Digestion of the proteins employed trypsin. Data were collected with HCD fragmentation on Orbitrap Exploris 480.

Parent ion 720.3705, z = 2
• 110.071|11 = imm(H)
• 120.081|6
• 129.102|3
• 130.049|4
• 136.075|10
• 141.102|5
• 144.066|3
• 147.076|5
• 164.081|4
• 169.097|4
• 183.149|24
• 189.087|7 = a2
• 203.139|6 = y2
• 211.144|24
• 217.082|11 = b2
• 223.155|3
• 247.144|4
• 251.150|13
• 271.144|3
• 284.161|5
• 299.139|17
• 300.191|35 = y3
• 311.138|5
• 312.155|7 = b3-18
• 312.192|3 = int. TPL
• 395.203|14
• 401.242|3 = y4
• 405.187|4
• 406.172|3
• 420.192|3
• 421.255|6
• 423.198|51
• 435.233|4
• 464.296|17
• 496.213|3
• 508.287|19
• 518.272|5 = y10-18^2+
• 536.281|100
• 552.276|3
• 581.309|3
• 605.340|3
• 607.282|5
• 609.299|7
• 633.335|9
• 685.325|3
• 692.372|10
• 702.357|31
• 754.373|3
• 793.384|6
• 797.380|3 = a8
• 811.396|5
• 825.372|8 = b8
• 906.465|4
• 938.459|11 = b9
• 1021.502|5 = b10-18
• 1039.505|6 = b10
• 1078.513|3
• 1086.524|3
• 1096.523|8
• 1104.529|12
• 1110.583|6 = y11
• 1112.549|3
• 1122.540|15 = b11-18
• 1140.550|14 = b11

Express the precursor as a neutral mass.
1438.726 Da, where the mass equals 2 times (m/z − 1.00728).

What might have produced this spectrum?
1) DTIGSVDHITTPLA - 99%

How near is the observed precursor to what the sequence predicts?
Theory gives m/z 720.3725; the error is then -2.7 ppm.

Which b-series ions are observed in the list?
b2, b8, b9, b10 and b11.